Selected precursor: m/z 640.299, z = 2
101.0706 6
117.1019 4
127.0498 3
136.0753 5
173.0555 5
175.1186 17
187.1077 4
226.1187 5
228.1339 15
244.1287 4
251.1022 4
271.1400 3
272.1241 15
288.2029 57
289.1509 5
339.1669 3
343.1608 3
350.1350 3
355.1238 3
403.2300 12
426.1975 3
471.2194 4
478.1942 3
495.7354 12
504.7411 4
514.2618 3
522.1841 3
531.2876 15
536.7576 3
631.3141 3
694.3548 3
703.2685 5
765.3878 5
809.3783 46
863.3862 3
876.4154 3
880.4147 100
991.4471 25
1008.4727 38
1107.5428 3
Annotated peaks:
| m/z | ion |
|---|---|
| 175.1186 | y1 +R |
| 403.2300 | y3 +EV |
| 531.2876 | y5 +AG |
| 694.3548 | y6 +Y |
| 809.3783 | y7 +D |
| 880.4147 | y8 +A |
| 1008.4727 | y9 +Q |
| 504.7411 | y9 2+ |
| 272.1241 | b3 +PSS |
| 471.2194 | b5 +QA |
| 514.2618 | y5-NH3 |
| 339.1669 | y6-NH3 2+ |
| 863.3862 | y8-NH3 |
| 991.4471 | y9-NH3 |
| 495.7354 | y9-H2O 2+ |
| 244.1287 | a3 |
| 350.1350 | ADY internal |
| 478.1942 | QADY internal |
| 101.0706 | imm Q |
| 136.0753 | imm Y |
Ranked matches:
- PSSQADYAGEVR [moderate]
Precursor neutral mass: 1278.583 Da

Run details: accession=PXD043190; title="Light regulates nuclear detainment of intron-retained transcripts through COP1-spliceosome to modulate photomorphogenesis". This sample is of Arabidopsis thaliana origin. Sample details: genotype: DCS3 overexpression (HA tag); treatment: immunoprecipitation bait DCS3 (HA tag). The proteins underwent trypsin digestion. Instrument used: Orbitrap Fusion. Fragmentation used: HCD.